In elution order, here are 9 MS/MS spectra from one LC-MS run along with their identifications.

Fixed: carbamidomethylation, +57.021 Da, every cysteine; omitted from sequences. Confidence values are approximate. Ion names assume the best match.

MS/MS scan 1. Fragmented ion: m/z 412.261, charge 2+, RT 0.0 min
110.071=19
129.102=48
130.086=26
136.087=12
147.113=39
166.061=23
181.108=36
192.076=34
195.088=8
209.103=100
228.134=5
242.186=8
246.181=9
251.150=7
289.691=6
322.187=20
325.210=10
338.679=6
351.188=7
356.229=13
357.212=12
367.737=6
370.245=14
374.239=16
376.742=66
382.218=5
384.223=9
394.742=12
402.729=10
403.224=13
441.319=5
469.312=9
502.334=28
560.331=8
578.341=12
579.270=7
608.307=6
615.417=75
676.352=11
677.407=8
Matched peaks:
ion	m/z
y1 +K	147.113
y2 +V	246.181
y3 +Q	374.239
y4 +K	502.334
y5 +L	615.417
y6++ +H	376.742
b2 +AH	209.103
b3 +L	322.187
b5 +KQ	578.341
b6 +V	677.407
y1-H2O	129.102
y1-NH3	130.086
y3-H2O	356.229
y3-NH3	357.212
b5-H2O	560.331
a2	181.108
QV internal	228.134
LK internal	242.186
HL internal	251.150
LKQ internal	370.245
LKQV internal	469.312
immonium H	110.071
Assignment: AHLKQVK
Certainty: secure
Chemical formula: C37H66N12O9
Matched intensity: 75%
Backbone bonds with an ion: 6 of 6
Protein's organism: Homo sapiens
Neutral mass: 822.507 Da

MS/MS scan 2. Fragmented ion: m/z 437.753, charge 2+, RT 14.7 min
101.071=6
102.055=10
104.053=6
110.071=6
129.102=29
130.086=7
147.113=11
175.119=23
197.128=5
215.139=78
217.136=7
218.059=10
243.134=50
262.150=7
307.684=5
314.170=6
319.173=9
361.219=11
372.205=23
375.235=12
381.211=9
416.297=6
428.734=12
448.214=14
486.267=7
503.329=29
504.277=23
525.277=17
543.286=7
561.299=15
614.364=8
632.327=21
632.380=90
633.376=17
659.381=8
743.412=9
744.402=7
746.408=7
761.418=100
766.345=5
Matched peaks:
ion	m/z
y1 +K	147.113
y3 +LR	416.297
y4 +S	503.329
y6 +EE	761.418
y6++	381.211
b2 +IE	243.134
y1-H2O	129.102
y1-NH3	130.086
y5-H2O	614.364
y5-H2O++	307.684
y6-H2O++	372.205
a2	215.139
ESLR internal	486.267
immonium E	102.055
Assignment: IEESLRK
Certainty: probable
Chemical formula: C37H67N11O13
Matched intensity: 51%
Backbone bonds with an ion: 5 of 6
Neutral mass: 873.491 Da

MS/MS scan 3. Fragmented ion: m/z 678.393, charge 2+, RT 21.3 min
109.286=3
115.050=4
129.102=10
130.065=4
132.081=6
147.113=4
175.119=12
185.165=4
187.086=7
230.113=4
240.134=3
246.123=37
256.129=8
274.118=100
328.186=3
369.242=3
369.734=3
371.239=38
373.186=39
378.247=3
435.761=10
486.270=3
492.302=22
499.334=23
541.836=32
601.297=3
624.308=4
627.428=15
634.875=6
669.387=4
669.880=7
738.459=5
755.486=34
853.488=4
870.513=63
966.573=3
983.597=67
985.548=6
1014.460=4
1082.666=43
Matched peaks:
ion	m/z
y1 +R	175.119
y3 +PV	371.239
y4 +K	499.334
y5 +K	627.428
y6 +Q	755.486
y6++	378.247
y7 +D	870.513
y7++	435.761
y8 +I	983.597
y8++	492.302
y9 +V	1082.666
y9++	541.836
y10++ +W	634.875
b2 +SW	274.118
b3 +V	373.186
b4 +I	486.270
b5 +D	601.297
b8 +QKK	985.548
y6-NH3	738.459
y6-NH3++	369.734
y7-NH3	853.488
y8-NH3	966.573
a2	246.123
p-H2O++	669.387
p-NH3++	669.880
VID internal	328.186
Assignment: SWVIDQKKPVR
Certainty: secure
Chemical formula: C62H102N18O16
Matched intensity: 90%
Backbone bonds with an ion: 9 of 10
Protein's organism: Homo sapiens
Neutral mass: 1354.771 Da

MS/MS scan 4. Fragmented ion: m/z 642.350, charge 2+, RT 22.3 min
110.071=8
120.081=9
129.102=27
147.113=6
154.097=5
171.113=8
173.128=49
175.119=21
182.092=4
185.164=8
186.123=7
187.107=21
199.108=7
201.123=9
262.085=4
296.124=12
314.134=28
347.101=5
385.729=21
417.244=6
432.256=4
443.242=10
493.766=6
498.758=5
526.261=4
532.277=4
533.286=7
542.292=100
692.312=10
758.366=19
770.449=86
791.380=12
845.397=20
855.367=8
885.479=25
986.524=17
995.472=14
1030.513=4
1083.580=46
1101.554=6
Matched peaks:
ion	m/z
y1 +R	175.119
y3 +KE	432.256
y6 +PQL	770.449
y6++	385.729
y7 +D	885.479
y7++	443.242
y8 +T	986.524
y8++	493.766
y9 +P	1083.580
y9++	542.292
b2 +SL	201.123
y9-H2O++	533.286
a2	173.128
PT-CO internal	171.113
PT internal	199.108
PTD-H2O internal	296.124
PTD internal	314.134
Assignment: SLPTDPQLKER
Certainty: secure
Chemical formula: C55H94N16O19
Matched intensity: 68%
Backbone bonds with an ion: 6 of 10
Protein's organism: Homo sapiens
Neutral mass: 1282.685 Da
Further peaks fit a co-eluting peptide: CEGFVCAQTGR, charge 2, m/z 642.78; its peaks: b3 347.101, y6 692.312, y7 791.380, y9 995.472

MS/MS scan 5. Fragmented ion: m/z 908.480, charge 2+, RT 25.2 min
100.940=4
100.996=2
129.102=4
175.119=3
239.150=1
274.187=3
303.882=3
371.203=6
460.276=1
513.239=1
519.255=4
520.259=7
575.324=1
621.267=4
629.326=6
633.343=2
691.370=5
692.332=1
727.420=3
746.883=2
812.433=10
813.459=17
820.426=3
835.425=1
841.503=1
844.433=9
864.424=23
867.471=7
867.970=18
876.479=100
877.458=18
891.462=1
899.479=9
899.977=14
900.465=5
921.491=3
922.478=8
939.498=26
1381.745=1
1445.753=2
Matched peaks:
ion	m/z
y7	877.458
y12	1445.753
b3 +VRD	371.203
b6 +SLR	727.420
b8 +PD	939.498
b14++	835.425
y1-H2O	129.102
y7-CH4SO	813.459
b2-NH3	239.150
b8-H2O	921.491
b8-NH3	922.478
p-CH4SO++	876.479
p-H2O++	899.479
p-H2O++ M+1	899.977
Assignment: VRDSLRPDHGLYM(ox)IK
Certainty: probable
Chemical formula: C79H130N24O23S
Matched intensity: 62%
Backbone bonds with an ion: 4 of 14
Protein's organism: Homo sapiens
Neutral mass: 1814.945 Da

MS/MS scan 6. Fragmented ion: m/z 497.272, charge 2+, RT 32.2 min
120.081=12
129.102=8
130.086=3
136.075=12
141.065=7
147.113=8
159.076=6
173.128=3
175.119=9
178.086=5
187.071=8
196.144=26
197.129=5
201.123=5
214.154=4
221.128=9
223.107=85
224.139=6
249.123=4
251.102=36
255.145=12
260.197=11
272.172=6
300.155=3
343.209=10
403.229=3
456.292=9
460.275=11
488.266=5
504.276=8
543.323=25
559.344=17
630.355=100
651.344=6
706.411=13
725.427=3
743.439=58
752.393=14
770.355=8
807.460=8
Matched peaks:
ion	m/z
y1 +R	175.119
y2 +P	272.172
y3 +A	343.209
y4 +L	456.292
y5 +S	543.323
y6 +S	630.355
y7 +I	743.439
b2 +SY	251.102
y2-NH3	255.145
y7-H2O	725.427
a2	223.107
p-H2O++	488.266
IS-CO internal	173.128
IS internal	201.123
immonium Y	136.075
Assignment: SYISSLAPR
Certainty: secure
Chemical formula: C44H72N12O14
Matched intensity: 64%
Backbone bonds with an ion: 7 of 8
Protein's organism: Homo sapiens
Neutral mass: 992.529 Da

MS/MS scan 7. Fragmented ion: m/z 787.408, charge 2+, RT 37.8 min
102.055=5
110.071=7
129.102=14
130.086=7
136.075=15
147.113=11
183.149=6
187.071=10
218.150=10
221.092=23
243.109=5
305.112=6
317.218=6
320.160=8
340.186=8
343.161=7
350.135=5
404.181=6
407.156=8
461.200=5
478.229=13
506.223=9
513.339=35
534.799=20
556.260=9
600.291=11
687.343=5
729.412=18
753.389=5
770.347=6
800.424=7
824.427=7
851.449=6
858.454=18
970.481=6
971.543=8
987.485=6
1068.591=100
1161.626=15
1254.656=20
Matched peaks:
ion	m/z
y1 +K	147.113
y2 +A	218.150
y3 +V	317.218
y5 +PV	513.339
y7 +SE	729.412
y8 +E	858.454
y9 +L	971.543
y10 +P	1068.591
y10++	534.799
y12 +GE	1254.656
b2 +YG	221.092
b3 +V	320.160
b5 +GE	506.223
y1-H2O	129.102
y1-NH3	130.086
a5	478.229
GE internal	187.071
EPL internal	340.186
GVGE internal	343.161
PLESE internal	556.260
immonium E	102.055
immonium Y	136.075
Assignment: YGVGEPLESEPVVAK
Certainty: secure
Chemical formula: C71H112N16O24
Matched intensity: 75%
Backbone bonds with an ion: 10 of 14
Protein's organism: Homo sapiens
Neutral mass: 1572.801 Da

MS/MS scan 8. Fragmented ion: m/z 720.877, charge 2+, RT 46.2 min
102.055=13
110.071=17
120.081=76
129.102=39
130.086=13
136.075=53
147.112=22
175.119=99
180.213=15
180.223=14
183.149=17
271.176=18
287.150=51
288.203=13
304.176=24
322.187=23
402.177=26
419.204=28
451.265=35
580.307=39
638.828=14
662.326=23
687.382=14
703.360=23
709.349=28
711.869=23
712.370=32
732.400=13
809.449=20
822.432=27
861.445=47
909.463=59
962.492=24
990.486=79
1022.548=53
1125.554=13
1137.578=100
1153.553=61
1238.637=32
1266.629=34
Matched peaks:
ion	m/z
y1 +R	175.119
y2 +I	288.203
y3 +Y	451.265
y4 +E	580.307
y5 +E	709.349
y6 +I	822.432
y7 +S	909.463
y8 +L	1022.548
y9 +D	1137.578
b2 +FR	304.176
b3 +D	419.204
b6 +LSI	732.400
b7 +E	861.445
b8 +E	990.486
b9 +Y	1153.553
b10 +I	1266.629
y2-NH3	271.176
y10-NH3++	638.828
b2-NH3	287.150
b3-NH3	402.177
a8	962.492
a9	1125.554
a10	1238.637
p-H2O++	711.869
p-NH3++	712.370
immonium E	102.055
immonium F	120.081
immonium Y	136.075
Assignment: FRDLSIEEYIR
Certainty: secure
Chemical formula: C65H101N17O20
Matched intensity: 82%
Backbone bonds with an ion: 9 of 10
Protein's organism: Homo sapiens
Neutral mass: 1439.739 Da

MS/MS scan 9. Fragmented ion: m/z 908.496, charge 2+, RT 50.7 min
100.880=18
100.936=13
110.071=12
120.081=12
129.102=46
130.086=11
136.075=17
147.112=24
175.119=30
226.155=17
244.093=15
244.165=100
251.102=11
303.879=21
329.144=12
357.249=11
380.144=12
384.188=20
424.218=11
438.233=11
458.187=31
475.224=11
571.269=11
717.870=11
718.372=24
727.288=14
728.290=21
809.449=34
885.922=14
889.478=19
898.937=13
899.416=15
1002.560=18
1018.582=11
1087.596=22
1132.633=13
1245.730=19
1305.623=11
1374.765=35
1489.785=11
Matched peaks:
ion	m/z
y1 +K	147.112
y2 +P	244.165
y3 +L	357.249
y9	1018.582
y10 +N	1132.633
b3 +VDN	329.144
b4 +E	458.187
b5 +I	571.269
y1-H2O	129.102
y1-NH3	130.086
y2-H2O	226.155
immonium Y	136.075
Assignment: VDNEILNYKDLAALPK
Certainty: secure
Chemical formula: C82H134N20O26
Matched intensity: 39%
Backbone bonds with an ion: 8 of 15
Protein's organism: Homo sapiens
Neutral mass: 1814.977 Da

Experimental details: Derived from Homo sapiens. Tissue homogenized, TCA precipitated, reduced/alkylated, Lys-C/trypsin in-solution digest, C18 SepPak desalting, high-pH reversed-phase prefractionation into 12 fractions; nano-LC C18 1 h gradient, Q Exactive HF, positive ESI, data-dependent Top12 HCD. The sample: material: right atrium biopsy; clinical group: mitral valve regurgitation; fraction: 9. Digestion: trypsin. The method of fragmentation was HCD.